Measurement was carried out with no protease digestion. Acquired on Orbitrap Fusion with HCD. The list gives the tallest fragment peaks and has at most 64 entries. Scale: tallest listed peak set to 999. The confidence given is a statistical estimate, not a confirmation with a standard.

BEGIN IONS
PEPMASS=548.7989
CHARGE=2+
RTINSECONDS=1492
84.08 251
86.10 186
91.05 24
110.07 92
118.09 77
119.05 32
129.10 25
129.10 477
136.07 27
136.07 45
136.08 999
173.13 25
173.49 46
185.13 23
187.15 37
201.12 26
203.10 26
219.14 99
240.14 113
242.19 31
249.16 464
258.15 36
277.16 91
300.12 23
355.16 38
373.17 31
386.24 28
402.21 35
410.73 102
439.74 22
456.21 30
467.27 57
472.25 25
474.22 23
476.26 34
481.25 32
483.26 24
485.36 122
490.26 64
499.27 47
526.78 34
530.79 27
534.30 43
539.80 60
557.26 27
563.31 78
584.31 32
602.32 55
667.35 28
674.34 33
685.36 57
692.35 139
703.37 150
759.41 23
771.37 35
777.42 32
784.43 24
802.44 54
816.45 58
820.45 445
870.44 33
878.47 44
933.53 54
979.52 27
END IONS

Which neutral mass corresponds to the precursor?
1095.583 Da, found by subtracting 1.00728 from the m/z and multiplying the difference by 2.

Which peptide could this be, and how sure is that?
YLKEKDTTV, 99%

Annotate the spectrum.
y1 at 118.09, y2 at 219.14, y5 at 563.31, y6 at 692.35, y7 at 820.45, y7^2 at 410.73, y8 at 933.53, y8^2 at 467.27, b2 at 277.16, b4 at 534.30, b6 at 777.42, b7 at 878.47, b7^2 at 439.74, b8 at 979.52, b8^2 at 490.26, y2-H2O at 201.12, y6-H2O at 674.34, y7-H2O at 802.44, y7-NH3^2 at 402.21, b6-H2O at 759.41, b8-H2O^2 at 481.25, a2 at 249.16, parent-H2O^2 at 539.80, int. TT at 203.10, int. KE-H2O at 240.14, int. LK at 242.19, int. KE at 258.15, int. EKD-H2O at 355.16, int. EKD at 373.17, int. KEK at 386.24, int. EKDT at 474.22, imm(K-NH3) at 84.08, imm(L/I) at 86.10, imm(Y) at 136.08

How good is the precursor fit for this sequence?
Calc. m/z 548.7979, error +1.9 ppm.

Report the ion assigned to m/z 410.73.
m/z 410.73 represents y7^2, namely the last 7 residues (KEKDTTV), charge 2+.

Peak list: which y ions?
y1, y2, y5, y6, y7 and y8.